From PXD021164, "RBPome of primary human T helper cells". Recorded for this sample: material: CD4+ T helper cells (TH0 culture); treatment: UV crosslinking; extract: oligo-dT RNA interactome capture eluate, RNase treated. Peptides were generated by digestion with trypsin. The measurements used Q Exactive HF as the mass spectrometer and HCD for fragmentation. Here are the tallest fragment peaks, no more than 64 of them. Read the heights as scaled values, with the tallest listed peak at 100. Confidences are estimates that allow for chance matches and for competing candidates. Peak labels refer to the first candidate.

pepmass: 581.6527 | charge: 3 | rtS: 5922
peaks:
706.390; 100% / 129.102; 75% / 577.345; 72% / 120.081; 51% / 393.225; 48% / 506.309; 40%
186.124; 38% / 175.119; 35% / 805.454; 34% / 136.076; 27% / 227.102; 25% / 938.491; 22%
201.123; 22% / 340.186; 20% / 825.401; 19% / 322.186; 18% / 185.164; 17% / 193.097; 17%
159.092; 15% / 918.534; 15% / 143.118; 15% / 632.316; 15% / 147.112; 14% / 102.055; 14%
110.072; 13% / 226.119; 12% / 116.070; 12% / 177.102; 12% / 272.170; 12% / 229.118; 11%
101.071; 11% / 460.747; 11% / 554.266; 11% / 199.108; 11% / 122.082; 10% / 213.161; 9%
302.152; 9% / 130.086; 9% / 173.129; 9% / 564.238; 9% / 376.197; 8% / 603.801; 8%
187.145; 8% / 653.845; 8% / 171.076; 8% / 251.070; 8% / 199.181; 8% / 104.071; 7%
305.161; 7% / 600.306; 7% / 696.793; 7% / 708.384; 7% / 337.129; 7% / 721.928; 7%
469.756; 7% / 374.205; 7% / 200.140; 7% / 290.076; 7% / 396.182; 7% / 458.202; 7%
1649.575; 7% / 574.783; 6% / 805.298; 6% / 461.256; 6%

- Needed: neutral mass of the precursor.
  It comes to 1741.936 Da, via (m/z − 1.00728) × 3.

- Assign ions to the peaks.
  [(101.071, "imm Q"), (102.055, "imm E"), (120.081, "imm F"), (175.119, "y1"), (185.164, "int LV-CO"), (186.124, "b2"), (199.108, "int TP"), (201.123, "int VE-CO"), (213.161, "int LV"), (226.119, "int PQ"), (227.102, "int PE"), (229.118, "int VE"), (305.161, "y2-NH3"), (322.186, "y2"), (340.186, "int PEL"), (376.197, "y3-NH3"), (393.225, "y3"), (460.747, "b9-H2O++"), (469.756, "b9++"), (506.309, "y4"), (577.345, "y5"), (706.390, "y6"), (805.454, "y7"), (825.401, "b8"), (918.534, "y8"), (938.491, "b9")]

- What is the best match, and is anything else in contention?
  GKSPQTPELVEALAFR
Assignment confidence: 0.99